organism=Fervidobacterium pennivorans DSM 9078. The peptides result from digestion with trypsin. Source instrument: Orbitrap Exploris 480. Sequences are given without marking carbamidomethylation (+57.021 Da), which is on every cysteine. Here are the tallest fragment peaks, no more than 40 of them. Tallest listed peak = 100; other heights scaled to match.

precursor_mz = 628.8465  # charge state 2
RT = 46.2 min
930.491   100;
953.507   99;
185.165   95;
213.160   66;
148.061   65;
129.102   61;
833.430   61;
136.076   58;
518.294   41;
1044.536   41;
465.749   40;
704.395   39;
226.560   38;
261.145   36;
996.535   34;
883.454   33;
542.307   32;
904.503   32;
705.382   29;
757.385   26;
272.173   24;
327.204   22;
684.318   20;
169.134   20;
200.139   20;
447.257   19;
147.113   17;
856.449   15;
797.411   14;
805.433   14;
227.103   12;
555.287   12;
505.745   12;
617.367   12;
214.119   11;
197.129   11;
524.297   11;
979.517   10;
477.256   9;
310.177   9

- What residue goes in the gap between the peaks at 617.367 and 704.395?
  The distance between the peaks is 87.028, which fits the residue mass of serine (S), 87.032.

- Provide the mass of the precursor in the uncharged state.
  With 1.00728 as the proton mass, (m/z − 1.00728) × 2 = 1255.678 Da.

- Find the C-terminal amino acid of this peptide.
  Lysine, K.

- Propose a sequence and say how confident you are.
  LVNPESVASNVK
Confidence in the match: 99%

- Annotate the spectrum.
  - 129.10: y1-H2O
- 147.11: y1
- 185.17: a2
- 213.16: b2
- 214.12: int VN
- 227.10: int PE
- 310.18: b3-NH3
- 327.20: b3
- 447.26: y4
- 465.75: y9++
- 518.29: y5
- 617.37: y6
- 704.40: y7
- 930.49: y9
- 1044.54: y10
Likely also present: RVGGATYQVPVEVQEPR/3 at m/z 629.00, with y2 272.17, b6 542.31, y6 757.39, b8 833.43, y7 856.45, y8 953.51